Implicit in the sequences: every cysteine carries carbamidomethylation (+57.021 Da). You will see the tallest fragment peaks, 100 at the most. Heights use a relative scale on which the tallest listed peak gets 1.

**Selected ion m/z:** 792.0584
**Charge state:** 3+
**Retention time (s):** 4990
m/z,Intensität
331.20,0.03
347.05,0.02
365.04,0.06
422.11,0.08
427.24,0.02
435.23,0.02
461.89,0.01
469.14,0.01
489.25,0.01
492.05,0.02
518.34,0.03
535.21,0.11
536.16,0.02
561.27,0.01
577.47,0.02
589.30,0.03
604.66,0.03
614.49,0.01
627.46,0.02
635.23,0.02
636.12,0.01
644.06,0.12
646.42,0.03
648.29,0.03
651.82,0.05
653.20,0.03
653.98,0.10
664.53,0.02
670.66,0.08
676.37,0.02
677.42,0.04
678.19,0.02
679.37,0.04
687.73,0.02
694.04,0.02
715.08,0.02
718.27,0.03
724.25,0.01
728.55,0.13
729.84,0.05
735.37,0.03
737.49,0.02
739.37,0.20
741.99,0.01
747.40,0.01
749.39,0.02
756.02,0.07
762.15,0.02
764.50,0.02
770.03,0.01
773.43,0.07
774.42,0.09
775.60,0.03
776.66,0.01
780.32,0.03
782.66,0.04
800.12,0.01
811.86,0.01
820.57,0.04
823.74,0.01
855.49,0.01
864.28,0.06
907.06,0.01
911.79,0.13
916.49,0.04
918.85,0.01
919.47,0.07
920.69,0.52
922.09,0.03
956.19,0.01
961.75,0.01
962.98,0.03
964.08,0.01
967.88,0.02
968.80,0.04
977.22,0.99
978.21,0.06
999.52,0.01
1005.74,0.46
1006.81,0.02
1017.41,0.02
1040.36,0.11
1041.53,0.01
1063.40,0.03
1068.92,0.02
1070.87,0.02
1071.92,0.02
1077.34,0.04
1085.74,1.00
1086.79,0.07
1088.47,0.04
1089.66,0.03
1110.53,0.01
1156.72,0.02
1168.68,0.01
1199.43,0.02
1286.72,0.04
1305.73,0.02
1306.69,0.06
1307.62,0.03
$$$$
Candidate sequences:
1. FTQSTHTITAPNRPSSILGCW [99%]
Modified residues: only the fixed ones
Precursor error: -0.1 ppm
Intensity explained: 63%
Backbone bonds with an ion: 10 of 20
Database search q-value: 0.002
Protein match: Spore coat protein E (HNR31_003393, A0A7V9Z9J1)
Position in protein: 19-39
Neutral mass: 2373.153 Da
Marked peaks: 347.05: y2-H2O | 365.04: y2 | 422.11: y3 | 535.21: y4 | 536.16: y4 isotope | 644.06: y11++ | 648.29: y5 | 679.37: y12++ | 728.55: b13++ | 729.84: y13++ | 735.37: y6 | 820.57: b15++ | 911.79: b17-H2O++ or b17-NH3++ | 916.49: b8 | 919.47: y8 | 920.69: b17++ | 977.22: b18++ | 1005.74: b19++ | 1085.74: b20++ | 1088.47: b10 | 1089.66: b10 isotope | 1286.72: y11

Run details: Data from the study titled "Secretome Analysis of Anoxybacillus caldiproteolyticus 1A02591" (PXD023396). Species: Thermaerobacillus caldiproteolyticus. The sample: strain: 1A02591; material: culture supernatant (secretome); medium: casein medium (0.3% casein, 0.2% yeast extract, artificial seawater, pH 7.5); time: 12 h growth at 55°C; extract: TCA/acetone precipitated proteins, trypsin digest; genome: JAEILW000000000. The digest was prepared with trypsin. Data were collected with CID fragmentation on LTQ Orbitrap Elite. Expect fragment mass errors of up to 0.5 m/z.